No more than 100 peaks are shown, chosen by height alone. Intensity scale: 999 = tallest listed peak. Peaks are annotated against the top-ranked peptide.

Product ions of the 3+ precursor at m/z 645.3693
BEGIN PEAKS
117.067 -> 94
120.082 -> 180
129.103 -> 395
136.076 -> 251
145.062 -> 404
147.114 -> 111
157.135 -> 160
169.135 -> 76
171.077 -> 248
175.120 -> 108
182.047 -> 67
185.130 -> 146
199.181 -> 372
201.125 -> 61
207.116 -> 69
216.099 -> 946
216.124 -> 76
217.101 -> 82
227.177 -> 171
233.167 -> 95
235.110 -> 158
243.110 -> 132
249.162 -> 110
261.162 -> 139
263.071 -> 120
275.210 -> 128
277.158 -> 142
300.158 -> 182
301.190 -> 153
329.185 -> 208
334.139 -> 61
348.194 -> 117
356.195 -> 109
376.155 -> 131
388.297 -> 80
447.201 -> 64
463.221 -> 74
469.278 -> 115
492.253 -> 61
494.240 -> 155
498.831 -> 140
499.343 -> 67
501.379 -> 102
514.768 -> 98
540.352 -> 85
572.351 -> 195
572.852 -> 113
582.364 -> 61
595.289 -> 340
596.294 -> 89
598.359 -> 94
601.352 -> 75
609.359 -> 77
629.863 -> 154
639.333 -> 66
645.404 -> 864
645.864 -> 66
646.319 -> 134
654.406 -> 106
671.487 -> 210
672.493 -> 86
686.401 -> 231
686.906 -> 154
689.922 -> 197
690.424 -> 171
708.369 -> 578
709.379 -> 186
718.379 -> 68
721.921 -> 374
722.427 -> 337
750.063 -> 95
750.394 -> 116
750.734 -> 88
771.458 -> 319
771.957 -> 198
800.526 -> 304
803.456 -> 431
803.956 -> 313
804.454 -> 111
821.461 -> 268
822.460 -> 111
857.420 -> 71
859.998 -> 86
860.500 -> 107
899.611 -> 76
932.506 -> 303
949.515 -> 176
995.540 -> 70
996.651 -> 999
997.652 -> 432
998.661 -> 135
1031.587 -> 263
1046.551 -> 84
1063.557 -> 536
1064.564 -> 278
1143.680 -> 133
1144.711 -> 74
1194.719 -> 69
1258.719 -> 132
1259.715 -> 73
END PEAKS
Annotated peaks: 117.067: a2 | 129.103: y1-18 | 136.076: Y immonium | 145.062: b2 | 147.114: y1 | 216.099: b3 | 217.101: b3+i | 275.210: y2 | 300.158: internal-ALD | 301.190: a4 | 329.185: b4 | 348.194: internal-ALY | 376.155: internal-LDM[Oxidation] | 388.297: y3 | 463.221: internal-YALD | 492.253: b5 | 498.831: y9(2+) | 501.379: y4 | 540.352: y10-64(2+) | 572.351: y10(2+) | 572.852: y10(2+)+i | 629.863: y11(2+) | 654.406: y12-64(2+) | 671.487: y6 | 672.493: y6+i | 686.401: y12(2+) | 686.906: y12(2+)+i | 689.922: y13-64(2+) | 690.424: y13-64(2+)+i | 721.921: y13(2+) | 722.427: y13(2+)+i | 771.458: y14-64(2+) | 771.957: y14-64(2+)+i | 800.526: y7 | 803.456: y14(2+) | 803.956: y14(2+)+i | 804.454: y14(2+)+2i | 859.998: y15(2+) | 860.500: y15(2+)+i | 899.611: y8 | 996.651: y9 | 997.652: y9+i | 998.661: y9+2i | 1143.680: y10 | 1194.719: y11-64 | 1258.719: y11 | 1259.715: y11+i
Top hit: SGALYALDM[Oxidation]PVEGLIIKK [0.90]
Precursor error: +13.8 ppm; Explained intensity: 54%; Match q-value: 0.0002; Protein match: Phage repressor protein (C3Y92_11350, A0A4P6HKM5); Observed mass: 1933.086 Da

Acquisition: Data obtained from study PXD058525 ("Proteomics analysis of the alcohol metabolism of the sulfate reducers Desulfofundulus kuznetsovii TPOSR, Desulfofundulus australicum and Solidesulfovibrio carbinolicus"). The sample: material: cells; genotype: wild type; treatment: electron donor: ethanol; dose: 20 mM; medium: sulfate basal medium with cobalt and vitamin B12; time: mid-exponential phase. Peptides were generated by digestion with trypsin. Data were collected with HCD fragmentation on Orbitrap Exploris 480.